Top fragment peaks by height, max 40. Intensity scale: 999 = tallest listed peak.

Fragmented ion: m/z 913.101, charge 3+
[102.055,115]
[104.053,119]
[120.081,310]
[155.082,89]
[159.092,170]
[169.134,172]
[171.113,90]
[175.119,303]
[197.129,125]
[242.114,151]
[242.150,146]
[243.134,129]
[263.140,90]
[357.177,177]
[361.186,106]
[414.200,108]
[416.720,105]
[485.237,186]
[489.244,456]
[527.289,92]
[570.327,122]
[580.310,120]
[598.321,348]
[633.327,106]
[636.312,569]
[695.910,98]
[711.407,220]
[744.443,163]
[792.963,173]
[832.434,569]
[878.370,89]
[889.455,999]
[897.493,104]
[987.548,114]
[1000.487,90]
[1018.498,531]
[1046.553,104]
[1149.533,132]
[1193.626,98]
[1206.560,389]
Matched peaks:
- imm. E, 102.06
- imm. M, 104.05
- imm. F, 120.08
- GP internal, 155.08
- imm. W, 159.09
- PV-CO internal, 169.13
- b(2), 171.11
- y(1), 175.12
- PV internal, 197.13
- b(3), 242.15
- b(4), 357.18
- y(3), 361.19
- b(5), 414.20
- y(8)++, 416.72
- y(5), 489.24
- b(6), 527.29
- a(7), 570.33
- b(7)-H2O, 580.31
- b(7), 598.32
- y(6), 636.31
- b(8), 711.41
- y(8), 832.43
- y(9), 889.46
- b(9), 897.49
- y(10)-H2O, 1000.49
- y(10), 1018.50
- y(11), 1149.53
- y(12), 1206.56
Candidates:
#1 IGADGLAIWFTEEQGMEGPVFGAADR (confidence 99%)
Elemental formula: C122H181N31O39S
Backbone bonds with an ion: 17 of 25
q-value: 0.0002
Protein match: Lectin, mannose binding 1 like (LMAN1L, Q5F3E6)

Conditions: Automated in-StageTip (PreOmics iST) lysis, reduction and alkylation at 95 °C, trypsin/LysC digestion; eukaryotic peptides fractionated into 8 high-pH reversed-phase fractions; nanoLC on uPAC micropillar columns, label-free DDA on Q Exactive HF-X. Sample conditions: organism: Gallus gallus; fraction: high-pH fraction 7. The proteins underwent trypsin digestion. Which fragmentation method? HCD.